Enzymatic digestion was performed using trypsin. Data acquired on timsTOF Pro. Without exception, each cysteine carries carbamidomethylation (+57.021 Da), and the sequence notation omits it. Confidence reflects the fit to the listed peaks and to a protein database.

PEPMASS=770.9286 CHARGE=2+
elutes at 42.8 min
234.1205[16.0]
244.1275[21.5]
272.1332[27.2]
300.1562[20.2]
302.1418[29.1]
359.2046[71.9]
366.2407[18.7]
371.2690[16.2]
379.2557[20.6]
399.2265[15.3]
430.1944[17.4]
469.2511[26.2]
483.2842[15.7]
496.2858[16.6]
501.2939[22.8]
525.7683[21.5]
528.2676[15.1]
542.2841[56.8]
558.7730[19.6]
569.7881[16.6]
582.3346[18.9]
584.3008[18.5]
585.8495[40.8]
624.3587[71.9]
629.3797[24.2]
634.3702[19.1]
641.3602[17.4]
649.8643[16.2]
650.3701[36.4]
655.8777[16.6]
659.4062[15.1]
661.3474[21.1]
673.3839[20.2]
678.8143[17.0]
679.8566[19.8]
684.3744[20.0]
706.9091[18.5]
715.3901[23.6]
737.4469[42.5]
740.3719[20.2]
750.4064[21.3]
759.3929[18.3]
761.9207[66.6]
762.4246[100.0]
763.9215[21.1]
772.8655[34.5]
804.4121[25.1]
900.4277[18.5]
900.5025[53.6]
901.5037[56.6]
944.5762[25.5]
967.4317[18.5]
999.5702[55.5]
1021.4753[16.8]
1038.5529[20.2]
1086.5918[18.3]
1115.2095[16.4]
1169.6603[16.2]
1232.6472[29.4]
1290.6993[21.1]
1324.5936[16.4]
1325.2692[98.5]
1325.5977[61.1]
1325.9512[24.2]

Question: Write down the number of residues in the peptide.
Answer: Length: 13 residues.

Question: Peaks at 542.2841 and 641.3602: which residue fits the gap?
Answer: Taking the difference yields 99.0761, in agreement with valine (V), residue mass 99.0684.

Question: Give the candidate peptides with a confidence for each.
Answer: EIEGIVYLHKPSR (99%)

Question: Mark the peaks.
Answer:
762.42 p-17^2
359.20 y3
624.36 y5
761.92 p-18^2
542.28 b5
901.50 y7 iso1
999.57 y8
900.50 y7
737.45 y6
804.41 b7
300.16 internal IEG
641.36 b6
649.86 y11^2
1169.66 y10
399.23 internal EGIV

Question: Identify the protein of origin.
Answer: Sodefrin repeats C (B3VZZ3), residues 741 to 753 (other genes whose proteins hold it: 1).

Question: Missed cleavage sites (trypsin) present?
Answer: Missed sites: 0.

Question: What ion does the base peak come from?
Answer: m/z 762.4246 = p-17^2; the whole peptide after loss of ammonia.

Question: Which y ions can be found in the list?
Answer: y3, y5, y6, y7, y8, y10 and y11.